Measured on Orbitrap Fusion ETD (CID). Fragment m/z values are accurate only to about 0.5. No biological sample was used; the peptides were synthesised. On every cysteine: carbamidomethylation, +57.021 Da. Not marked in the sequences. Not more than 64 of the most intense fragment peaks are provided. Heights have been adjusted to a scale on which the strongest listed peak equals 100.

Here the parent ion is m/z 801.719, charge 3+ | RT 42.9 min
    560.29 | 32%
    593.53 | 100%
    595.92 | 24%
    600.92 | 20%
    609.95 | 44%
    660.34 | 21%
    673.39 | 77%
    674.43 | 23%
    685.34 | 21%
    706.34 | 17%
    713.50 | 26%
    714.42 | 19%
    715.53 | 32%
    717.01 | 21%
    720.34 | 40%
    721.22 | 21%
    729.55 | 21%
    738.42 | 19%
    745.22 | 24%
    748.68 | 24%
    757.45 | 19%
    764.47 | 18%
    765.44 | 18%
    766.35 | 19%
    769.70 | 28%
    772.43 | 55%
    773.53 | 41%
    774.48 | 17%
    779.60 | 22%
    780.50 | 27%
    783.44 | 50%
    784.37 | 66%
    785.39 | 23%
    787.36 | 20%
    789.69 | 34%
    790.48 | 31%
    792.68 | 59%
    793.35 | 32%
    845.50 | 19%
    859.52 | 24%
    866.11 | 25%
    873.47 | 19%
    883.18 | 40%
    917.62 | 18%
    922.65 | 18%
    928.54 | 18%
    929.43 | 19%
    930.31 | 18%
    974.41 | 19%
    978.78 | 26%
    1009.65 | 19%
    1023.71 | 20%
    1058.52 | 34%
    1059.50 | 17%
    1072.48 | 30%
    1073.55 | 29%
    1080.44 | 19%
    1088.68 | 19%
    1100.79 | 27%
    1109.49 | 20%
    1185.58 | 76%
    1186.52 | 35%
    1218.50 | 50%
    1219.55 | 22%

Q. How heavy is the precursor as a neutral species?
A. In daltons, 2402.135, from (m/z − 1.00728) × 3.

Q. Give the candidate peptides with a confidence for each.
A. VSSLSGHNYLCPNDWLLNEGK
Assignment confidence: 0.99
Other candidates: none

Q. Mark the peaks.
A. 593.53: y10++; 673.39: y6+; 1185.58: y10+; 1218.50: b11+; 609.95: b11++; 1186.52: y10+ isotope; 1058.52: b10+; 715.53: b13++; 560.29: y5+; 866.11: b15++; 859.52: y7+; 674.43: y6+ isotope; 1219.55: b11+ isotope; 600.92: b11-H2O++; 1109.49: y19++; 974.41: y8+; 922.65: b16++; 1059.50: b10+ isotope; 706.34: b13-H2O++